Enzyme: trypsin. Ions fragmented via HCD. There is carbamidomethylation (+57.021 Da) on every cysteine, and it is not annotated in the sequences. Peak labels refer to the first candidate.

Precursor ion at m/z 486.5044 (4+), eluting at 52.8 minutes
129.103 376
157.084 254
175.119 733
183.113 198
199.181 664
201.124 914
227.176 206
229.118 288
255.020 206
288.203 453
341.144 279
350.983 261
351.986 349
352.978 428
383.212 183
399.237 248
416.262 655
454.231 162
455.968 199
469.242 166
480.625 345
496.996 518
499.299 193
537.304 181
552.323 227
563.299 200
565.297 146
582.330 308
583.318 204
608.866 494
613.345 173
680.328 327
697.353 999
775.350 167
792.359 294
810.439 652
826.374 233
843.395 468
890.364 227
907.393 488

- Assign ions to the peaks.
  175.119 y1, 288.203 y2, 416.262 y3, 563.299 y4, 907.393 y7, 229.118 b2, 697.353 b6, 810.439 b7, 399.237 y3-NH3, 499.299 y4-CH4SO, 613.345 y5-CH4SO, 843.395 y7-CH4SO, 890.364 y7-NH3, 565.297 b5-H2O, 680.328 b6-NH3, 201.124 a2, 199.181 int. IL-CO, 227.176 int. IL, 341.144 int. PEN, 454.231 int. PENI, 469.242 int. KPEN

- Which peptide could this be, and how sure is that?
  #1 DLKPENILLDDNM[Oxidation]QIR - 0.99

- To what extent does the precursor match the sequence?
  That is an error of +2.8 ppm, since the calculated m/z is 486.5030.

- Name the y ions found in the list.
  y1, y2, y3, y4 and y7.

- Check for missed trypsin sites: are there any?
  No site was missed.

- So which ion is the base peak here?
  That peak, m/z 697.353, is b6: the first 6 residues (DLKPEN), charge 1+.